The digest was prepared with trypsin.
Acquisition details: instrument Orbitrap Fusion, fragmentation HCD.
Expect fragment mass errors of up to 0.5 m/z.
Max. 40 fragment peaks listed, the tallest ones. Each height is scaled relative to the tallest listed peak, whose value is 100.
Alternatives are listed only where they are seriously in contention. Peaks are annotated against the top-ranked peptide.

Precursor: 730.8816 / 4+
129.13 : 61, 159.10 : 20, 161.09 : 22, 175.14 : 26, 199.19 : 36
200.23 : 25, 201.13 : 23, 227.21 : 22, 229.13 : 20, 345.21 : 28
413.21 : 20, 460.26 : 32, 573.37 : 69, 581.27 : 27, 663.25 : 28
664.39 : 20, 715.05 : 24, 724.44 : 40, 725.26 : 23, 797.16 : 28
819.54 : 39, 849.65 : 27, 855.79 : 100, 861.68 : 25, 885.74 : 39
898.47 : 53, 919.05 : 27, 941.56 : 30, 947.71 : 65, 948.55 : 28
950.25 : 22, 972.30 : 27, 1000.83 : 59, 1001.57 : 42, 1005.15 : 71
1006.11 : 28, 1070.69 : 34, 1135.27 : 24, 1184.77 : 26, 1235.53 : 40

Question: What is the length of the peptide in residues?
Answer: A total of 24 residues.

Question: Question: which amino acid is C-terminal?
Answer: Lysine, K.

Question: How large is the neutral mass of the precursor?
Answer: Applying (m/z − 1.00728) × 4 yields 2919.497 Da.

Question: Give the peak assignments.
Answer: 797.16 (y12^2+); 861.68 (y13^2+ +E); 919.05 (y14^2+ +D); 947.71 (y15^2+ +G); 1005.15 (y16^2+ +D); 1070.69 (y17^2+ +M); 1135.27 (y18^2+ +E); 1184.77 (y19^2+ +V); 855.79 (y21^3+ +PV); 898.47 (y22^3+ +K); 941.56 (y23^3+ +E); 229.13 (b2 +VE); 573.37 (b15^3+); 972.30 (b17^2+ +II); 129.13 (y1-18); 159.10 (imm W)

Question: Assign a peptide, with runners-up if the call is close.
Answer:
* VEKPVVEMDGDEMTRIIWQFIKEK, 99%

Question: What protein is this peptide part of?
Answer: Isocitrate dehydrogenase [NADP], mitochondrial (Idh2, P54071), residues 46 to 69.

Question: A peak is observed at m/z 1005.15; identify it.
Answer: m/z 1005.15 represents y16^2+, namely the last 16 residues (DGDEMTRIIWQFIKEK), charge 2+.

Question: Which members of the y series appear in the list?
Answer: y12, y13, y14, y15, y16, y17, y18, y19, y21, y22 and y23.

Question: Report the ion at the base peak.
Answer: The peak at m/z 855.79 is the ion y21^3+, which here means the last 21 residues (PVVEMDGDEMTRIIWQFIKEK), charge 3+.